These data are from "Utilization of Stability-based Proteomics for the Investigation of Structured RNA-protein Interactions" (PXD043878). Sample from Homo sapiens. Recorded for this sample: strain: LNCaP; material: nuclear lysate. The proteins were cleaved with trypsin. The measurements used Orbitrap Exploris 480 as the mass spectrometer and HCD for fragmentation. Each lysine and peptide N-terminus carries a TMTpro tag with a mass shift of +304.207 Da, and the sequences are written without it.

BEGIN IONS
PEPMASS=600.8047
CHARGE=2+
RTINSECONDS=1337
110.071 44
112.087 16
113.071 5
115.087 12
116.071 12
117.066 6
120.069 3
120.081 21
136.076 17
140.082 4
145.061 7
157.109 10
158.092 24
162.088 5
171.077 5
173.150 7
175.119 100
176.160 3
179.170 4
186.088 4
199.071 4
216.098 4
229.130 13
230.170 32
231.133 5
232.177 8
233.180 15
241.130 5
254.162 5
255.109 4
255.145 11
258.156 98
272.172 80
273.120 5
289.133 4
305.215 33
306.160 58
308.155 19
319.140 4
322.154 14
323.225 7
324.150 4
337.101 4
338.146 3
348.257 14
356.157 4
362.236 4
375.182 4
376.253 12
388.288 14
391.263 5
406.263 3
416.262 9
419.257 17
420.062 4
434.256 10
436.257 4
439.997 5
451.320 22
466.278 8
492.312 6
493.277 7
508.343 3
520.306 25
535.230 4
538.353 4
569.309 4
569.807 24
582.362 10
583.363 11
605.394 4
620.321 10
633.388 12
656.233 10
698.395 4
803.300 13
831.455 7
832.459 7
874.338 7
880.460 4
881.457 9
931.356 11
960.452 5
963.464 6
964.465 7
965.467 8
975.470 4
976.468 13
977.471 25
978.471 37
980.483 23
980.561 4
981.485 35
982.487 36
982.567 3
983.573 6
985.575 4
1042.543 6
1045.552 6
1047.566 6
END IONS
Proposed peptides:
- NTLM[+15.9949]DMR | fairly high
Molecular formula: C42[13C]7H86N12[15N]2O16S2; Calculated monoisotopic mass: 1199.5963 Da; Precursor error: -1.2 ppm; Explained intensity: 25%; Protein: Pre-mRNA-processing factor 6 (PRPF6, O94906); Neutral mass: 1199.595 Da
Assignments: imm(R-NH3) at 112.087, y1-H2O at 157.109, y1-NH3 at 158.092, y1 at 175.119, y2-NH3 at 289.133, cleaved tag at 305.215, y2 at 306.160, a1 at 391.263, b1 at 419.257, a2 at 492.312, b2 at 520.306, a3 at 605.394, b3 at 633.388, b5-CH4SO at 831.455, b5-CH4SO isotope at 832.459